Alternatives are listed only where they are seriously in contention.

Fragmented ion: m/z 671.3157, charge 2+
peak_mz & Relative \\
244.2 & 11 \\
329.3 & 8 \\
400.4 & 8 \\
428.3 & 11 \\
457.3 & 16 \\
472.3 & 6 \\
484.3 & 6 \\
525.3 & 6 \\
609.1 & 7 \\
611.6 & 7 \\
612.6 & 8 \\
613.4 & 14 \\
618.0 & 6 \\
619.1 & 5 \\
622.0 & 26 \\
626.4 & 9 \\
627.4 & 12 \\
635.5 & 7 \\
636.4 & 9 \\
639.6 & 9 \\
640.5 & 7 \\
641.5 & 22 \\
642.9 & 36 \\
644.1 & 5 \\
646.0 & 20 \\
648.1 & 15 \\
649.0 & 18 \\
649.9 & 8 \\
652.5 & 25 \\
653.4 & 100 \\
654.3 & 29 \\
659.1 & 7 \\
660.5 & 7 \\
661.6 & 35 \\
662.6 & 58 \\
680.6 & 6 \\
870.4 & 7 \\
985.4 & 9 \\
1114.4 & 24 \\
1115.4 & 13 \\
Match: VKEDQEEYSSK, very likely, 90%
Elemental formula: C56H88N14O24
Intensity explained: 27%
Backbone bonds with an ion: 6 of 10
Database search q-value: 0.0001
Order not fixed by the main ion series: Q5-E6, Y8-K11
Fragment annotation: 329.3 a3 | 472.3 b4 | 484.3 y4 | 613.4 y5 | 622.0 y10^2 | 662.6 p-H2O^2 | 870.4 y7 | 985.4 y8 | 1114.4 y9 | 1115.4 y9 M+1

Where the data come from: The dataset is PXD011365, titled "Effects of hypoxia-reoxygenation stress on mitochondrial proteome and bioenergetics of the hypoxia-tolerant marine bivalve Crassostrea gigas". Derived from Magallana gigas. The sample: material: gill mitochondria; extract: phosphoprotein-enriched mitochondrial proteins. Digestion: trypsin. Fragments were measured at unit resolution, so match them within 0.5 m/z.